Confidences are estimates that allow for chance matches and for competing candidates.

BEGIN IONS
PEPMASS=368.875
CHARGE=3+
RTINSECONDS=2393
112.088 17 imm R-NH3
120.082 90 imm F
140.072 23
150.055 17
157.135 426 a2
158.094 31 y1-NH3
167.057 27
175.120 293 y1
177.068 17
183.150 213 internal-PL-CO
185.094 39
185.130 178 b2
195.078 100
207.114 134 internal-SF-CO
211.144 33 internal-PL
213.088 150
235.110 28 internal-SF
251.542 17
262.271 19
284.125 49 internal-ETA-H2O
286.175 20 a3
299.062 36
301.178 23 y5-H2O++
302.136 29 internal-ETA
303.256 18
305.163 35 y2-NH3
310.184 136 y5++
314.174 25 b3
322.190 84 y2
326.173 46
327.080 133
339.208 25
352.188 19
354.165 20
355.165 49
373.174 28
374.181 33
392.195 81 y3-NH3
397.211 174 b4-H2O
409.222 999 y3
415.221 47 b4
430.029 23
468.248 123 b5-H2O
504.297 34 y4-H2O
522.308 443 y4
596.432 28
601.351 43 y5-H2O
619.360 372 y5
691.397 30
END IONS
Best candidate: AIETAPLSFR (prob. 0.99)
Molecular formula: C50H81N13O15 | Theoretical neutral mass: 1103.5975 Da | Source protein: Centromere protein P (CENPP, Q6IPU0) | Organism: Homo sapiens

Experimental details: Organism: Homo sapiens. The protease here was trypsin. Fragmentation technique: HCD.